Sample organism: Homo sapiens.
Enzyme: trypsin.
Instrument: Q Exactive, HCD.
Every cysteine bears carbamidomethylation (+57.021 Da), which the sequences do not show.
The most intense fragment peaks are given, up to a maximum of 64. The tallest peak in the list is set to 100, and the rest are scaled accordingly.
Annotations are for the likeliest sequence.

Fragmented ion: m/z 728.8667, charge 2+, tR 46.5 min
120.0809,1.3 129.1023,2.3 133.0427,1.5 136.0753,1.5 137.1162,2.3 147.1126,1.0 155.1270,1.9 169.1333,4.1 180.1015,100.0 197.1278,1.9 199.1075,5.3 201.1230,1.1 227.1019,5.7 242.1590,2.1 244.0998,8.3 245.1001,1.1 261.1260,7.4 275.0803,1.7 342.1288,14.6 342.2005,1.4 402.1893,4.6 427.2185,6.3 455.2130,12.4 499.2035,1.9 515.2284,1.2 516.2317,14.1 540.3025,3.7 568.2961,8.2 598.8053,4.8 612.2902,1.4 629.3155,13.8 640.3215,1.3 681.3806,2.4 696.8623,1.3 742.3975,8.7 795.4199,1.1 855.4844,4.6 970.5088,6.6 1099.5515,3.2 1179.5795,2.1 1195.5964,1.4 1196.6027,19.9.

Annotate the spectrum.
y1 +K[Label:13C(6)15N(2)] = 155.1270, y2 +S = 242.1590, y3 +C = 402.1893, y4 +N = 516.2317, y5 +I = 629.3155, y6 +I = 742.3975, y7 +I = 855.4844, y8 +D = 970.5088, y9 +E = 1099.5515, y10 +P = 1196.6027, y10^2+ = 598.8053, b2 +IM[Oxidation] = 261.1260, y1-H2O = 137.1162, y4-NH3 = 499.2035, y5-NH3 = 612.2902, y10-NH3 = 1179.5795, b2-CH4SO = 197.1278, parent-CH4SO^2+ = 696.8623, int. PED = 342.1288, int. DII = 342.2005, int. PEDI = 455.2130, int. PEDII = 568.2961, int. PEDIII = 681.3806, imm C(cam) = 133.0427

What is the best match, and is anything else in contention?
IM[Oxidation]PEDIIINCSK[Label:13C(6)15N(2)]
How sure: 99%

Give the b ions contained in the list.
b2.